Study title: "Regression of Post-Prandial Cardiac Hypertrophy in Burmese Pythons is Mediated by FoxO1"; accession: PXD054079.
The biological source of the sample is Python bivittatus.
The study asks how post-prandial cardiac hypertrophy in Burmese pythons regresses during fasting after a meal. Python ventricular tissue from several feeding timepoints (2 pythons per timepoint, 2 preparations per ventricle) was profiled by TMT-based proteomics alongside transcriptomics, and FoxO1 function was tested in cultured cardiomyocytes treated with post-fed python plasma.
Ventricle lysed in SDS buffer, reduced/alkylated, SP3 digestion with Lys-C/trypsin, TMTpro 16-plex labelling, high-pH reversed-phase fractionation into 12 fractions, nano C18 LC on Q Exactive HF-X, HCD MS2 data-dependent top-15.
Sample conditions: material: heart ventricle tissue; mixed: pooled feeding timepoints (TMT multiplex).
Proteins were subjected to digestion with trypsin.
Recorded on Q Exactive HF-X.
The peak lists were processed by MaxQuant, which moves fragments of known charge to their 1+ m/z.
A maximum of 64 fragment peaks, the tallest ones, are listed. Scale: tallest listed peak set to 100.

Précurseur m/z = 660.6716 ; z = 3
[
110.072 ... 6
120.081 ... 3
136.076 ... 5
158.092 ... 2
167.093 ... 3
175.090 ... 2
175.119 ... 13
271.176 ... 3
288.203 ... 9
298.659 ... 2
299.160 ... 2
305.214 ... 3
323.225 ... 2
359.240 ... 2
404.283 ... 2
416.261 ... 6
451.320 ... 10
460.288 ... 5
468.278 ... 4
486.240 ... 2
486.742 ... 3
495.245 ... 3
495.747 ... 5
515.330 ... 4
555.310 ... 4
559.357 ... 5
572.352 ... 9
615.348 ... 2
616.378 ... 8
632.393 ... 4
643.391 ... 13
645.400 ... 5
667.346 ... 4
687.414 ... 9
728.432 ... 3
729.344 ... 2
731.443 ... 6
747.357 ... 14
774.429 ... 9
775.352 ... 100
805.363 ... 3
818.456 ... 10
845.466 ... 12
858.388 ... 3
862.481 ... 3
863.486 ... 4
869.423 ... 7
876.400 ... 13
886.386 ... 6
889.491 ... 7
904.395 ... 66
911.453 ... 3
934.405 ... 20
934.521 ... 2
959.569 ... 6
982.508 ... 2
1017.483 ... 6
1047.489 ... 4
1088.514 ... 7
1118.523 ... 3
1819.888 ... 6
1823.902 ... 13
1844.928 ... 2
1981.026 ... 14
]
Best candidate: [TMTpro]-YSPEEIAMATVTALR + an aluminium ion in place of three protons (+23.958 Da) (site open) - 0.90
Protein match: Fructose-bisphosphate aldolase (ALDOC, A0A9F2RCU9); Protein's organism: Python bivittatus
Fragment matches: 136.08 = imm Y, 158.09 = y1-NH3, 175.12 = y1, 271.18 = y2-NH3, 288.20 = y2, 305.21 = intact tag, 359.24 = y3, 460.29 = y4, 468.28 = b1, 555.31 = b2, 559.36 = y5, 731.44 = y7, 805.36 = b4, 862.48 = y8, 863.49 = y8 iso1, 934.41 = b5, 1047.49 = b6, 1118.52 = b7